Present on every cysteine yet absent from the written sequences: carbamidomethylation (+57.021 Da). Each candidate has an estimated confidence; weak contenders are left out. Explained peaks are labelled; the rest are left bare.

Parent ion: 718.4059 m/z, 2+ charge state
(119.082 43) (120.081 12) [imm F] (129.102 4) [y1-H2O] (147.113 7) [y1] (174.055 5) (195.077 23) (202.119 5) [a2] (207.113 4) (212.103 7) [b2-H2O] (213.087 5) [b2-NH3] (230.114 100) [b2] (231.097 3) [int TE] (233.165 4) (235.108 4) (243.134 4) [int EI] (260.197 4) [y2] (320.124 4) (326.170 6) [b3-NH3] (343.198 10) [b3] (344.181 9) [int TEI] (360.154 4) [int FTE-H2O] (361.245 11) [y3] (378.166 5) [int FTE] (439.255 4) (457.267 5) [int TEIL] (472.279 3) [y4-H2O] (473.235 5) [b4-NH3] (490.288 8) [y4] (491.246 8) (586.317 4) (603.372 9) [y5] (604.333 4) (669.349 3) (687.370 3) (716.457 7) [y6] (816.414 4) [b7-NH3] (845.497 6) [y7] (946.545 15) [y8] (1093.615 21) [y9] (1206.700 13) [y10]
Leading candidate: TQIFTEILETLK 99%
Molecular formula: C66H110N14O21 | Theoretical neutral mass: 1434.7970 Da | Matched intensity: 72% | Bond coverage: 10 of 11 | Observed mass: 1434.797 Da

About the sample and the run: Organisms in this study: Spodoptera frugiperda and Trichoplusia ni. Conditions of this sample: strain: Sf21; material: cells; extract: tryptic peptides, high pH reversed-phase prefractionated; method: MaxQuant Andromeda peak list, HCD FTMS. Proteolytic enzyme: trypsin. Peaks come from MaxQuant's processed lists, in which most multiply charged fragments are given as 1+.